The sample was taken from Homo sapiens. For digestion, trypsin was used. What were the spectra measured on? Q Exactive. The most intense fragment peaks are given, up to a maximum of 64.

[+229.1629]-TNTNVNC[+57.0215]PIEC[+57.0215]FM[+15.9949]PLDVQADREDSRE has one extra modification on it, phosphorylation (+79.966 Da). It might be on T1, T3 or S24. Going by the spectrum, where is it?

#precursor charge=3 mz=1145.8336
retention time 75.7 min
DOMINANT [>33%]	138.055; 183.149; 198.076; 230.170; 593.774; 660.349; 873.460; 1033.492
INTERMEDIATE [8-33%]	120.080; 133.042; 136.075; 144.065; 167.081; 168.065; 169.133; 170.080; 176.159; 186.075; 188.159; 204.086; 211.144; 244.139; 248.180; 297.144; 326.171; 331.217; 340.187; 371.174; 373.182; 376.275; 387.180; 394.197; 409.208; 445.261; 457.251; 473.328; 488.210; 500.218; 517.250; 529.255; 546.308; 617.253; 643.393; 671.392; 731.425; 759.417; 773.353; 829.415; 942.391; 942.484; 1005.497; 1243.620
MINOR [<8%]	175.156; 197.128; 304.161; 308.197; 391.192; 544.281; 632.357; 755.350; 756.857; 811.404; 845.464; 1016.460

Modification site S24, peptide [+229.1629]-TNTNVNC[+57.0215]PIEC[+57.0215]FM[+15.9949]PLDVQADREDS[+79.9663]RE. The ions b4 at 660.349, b6 at 873.460 and b7 at 1033.492 fit S24 and not T3. Supporting ion data: b4 at 660.349, b6 at 873.460 and b7 at 1033.492. Fit: S24, not T1.

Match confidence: 99%
Peak identities: y2 = 304.161 | b1 = 331.217 | b2 = 445.261 | b3 = 546.308 | b4 = 660.349 | b5 = 759.417 | b6 = 873.460 | b7 = 1033.492 | b9 = 1243.620 | y3-H3PO4 = 373.182 | y4-H3PO4 = 488.210 | y5-H3PO4 = 617.253 | y6-H3PO4 = 773.353 | y6-H3PO4++ = 387.180 | y10-H3PO4++ = 593.774 | b7-NH3 = 1016.460 | a4 = 632.357 | a5 = 731.425 | a6 = 845.464 | a7 = 1005.497 | internal-PLD = 326.171 | internal-PIE = 340.187 | internal-C[+57.0215]PI = 371.174 | internal-C[+57.0215]PIE = 500.218 | immonium F = 120.080 | immonium C(cam) = 133.042 | whole tag = 230.170